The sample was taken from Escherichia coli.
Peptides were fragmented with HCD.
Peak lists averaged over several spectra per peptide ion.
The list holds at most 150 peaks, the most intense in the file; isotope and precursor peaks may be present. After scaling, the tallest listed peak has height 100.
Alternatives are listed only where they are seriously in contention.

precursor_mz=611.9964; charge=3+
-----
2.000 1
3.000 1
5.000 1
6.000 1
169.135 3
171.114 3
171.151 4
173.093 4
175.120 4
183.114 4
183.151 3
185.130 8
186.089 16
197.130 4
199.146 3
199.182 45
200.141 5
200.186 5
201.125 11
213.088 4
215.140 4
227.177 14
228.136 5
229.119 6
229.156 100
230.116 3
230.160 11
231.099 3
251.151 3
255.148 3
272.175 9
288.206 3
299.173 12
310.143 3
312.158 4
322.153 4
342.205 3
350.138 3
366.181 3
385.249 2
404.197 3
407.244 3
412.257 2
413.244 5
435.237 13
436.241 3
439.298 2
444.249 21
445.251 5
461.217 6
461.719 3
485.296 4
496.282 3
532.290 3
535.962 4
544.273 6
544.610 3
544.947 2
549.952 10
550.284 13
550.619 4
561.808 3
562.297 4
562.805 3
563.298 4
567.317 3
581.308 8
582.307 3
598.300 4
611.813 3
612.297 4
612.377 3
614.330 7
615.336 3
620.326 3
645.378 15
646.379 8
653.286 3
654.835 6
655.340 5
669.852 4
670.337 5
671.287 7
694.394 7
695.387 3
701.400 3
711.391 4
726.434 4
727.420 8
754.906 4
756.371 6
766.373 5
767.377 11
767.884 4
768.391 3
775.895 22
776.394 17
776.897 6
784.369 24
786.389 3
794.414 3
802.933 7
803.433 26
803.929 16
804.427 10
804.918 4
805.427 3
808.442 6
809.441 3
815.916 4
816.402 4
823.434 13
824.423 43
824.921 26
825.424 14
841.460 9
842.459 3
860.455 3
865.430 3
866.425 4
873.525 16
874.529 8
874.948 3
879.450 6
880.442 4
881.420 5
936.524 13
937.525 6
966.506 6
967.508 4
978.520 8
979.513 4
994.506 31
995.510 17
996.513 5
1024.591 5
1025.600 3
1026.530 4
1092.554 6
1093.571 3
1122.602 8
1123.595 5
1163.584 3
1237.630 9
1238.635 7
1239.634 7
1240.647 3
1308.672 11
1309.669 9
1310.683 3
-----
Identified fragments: y4 = 444.249 | y5 +H = 581.308 | y6 +L = 694.394 | y7 +E = 823.434 | y8 +L = 936.524 | y9 +W = 1122.602 | y9^2+ = 561.808 | y10 +D = 1237.630 | y11 +A = 1308.672 | y11^2+ = 654.835 | b2 +LI = 227.177 | b4 +AN(deam) = 413.244 | a2 = 199.182 | a4 = 385.249 | a2 13C = 200.186 | y4 13C = 445.251 | y5 13C = 582.307 | y11^2+ 13C = 655.340 | y6 13C = 695.387 | y8 13C = 937.525 | y9 13C = 1123.595 | y10 13C = 1238.635 | y10 13C2 = 1239.634 | y10 13C3 = 1240.647 | y11 13C = 1309.669 | y11 13C2 = 1310.683
Rank 1: LIAN(deam)IADWLELHPAEK, probability 0.99
Mods: deamidation on N4 | Bond coverage: 10 of 15 | Protein match: 2-succinyl-5-enolpyruvyl-6-hydroxy-3-cyclohexene-1-carboxylate synthase (menD, P17109) | Protein's organism: Escherichia coli